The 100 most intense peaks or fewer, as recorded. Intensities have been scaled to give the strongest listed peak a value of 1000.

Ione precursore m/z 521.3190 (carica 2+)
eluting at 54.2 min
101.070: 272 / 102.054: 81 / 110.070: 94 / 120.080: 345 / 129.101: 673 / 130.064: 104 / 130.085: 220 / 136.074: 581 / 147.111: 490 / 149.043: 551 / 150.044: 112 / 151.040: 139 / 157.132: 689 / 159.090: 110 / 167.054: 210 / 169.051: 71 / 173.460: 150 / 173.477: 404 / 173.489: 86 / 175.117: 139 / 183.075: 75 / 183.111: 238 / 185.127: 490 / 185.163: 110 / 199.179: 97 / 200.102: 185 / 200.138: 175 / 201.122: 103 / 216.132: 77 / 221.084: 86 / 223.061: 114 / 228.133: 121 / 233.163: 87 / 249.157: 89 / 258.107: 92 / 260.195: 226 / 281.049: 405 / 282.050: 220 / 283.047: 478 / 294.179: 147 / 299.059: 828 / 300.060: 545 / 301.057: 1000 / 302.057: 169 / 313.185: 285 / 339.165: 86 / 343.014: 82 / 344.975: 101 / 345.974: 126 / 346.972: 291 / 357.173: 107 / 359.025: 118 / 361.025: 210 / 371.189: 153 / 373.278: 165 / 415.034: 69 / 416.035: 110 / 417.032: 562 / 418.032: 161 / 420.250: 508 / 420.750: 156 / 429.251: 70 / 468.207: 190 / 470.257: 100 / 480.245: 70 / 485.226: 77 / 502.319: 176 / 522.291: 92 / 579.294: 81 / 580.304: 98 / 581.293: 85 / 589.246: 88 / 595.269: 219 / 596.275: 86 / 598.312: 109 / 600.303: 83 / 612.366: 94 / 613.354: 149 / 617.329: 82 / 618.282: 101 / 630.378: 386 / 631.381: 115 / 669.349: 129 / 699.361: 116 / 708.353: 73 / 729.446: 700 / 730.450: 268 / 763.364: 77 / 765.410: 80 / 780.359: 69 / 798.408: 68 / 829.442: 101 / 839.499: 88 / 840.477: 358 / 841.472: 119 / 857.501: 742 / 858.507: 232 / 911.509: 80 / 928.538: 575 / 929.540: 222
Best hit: LAQVQELIK
Reliability: 99%
Chemical formula: C47H84N12O14 | Mass error: +0.4 ppm
Marked peaks: {"147.111": "y1", "260.195": "y2", "373.278": "y3", "502.319": "y4", "630.378": "y5", "729.446": "y6", "857.501": "y7", "429.251": "y7²⁺", "928.538": "y8", "185.127": "b2", "313.185": "b3", "669.349": "b6", "129.101": "y1-H2O", "130.085": "y1-NH3", "612.366": "y5-H2O", "613.354": "y5-NH3", "839.499": "y7-H2O", "840.477": "y7-NH3", "420.250": "y7-H2O²⁺", "911.509": "y8-NH3", "765.410": "b7-NH3", "157.132": "a2", "339.165": "VQE-H2O internal", "357.173": "VQE internal", "371.189": "QEL internal", "470.257": "VQEL internal", "101.070": "immonium Q", "102.054": "immonium E", "420.750": "y7-H2O²⁺ 13C", "631.381": "y5 13C", "730.450": "y6 13C", "858.507": "y7 13C", "929.540": "y8 13C"}

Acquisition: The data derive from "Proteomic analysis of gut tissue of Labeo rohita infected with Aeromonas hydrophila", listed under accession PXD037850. The sample was taken from Labeo rohita. Conditions of this sample: material: intestine tissue; treatment: vehicle (PBS injection); time: 48 hours post infection. Proteins were cut into peptides with trypsin. Spectra were acquired by HCD fragmentation; the instrument was Orbitrap Fusion.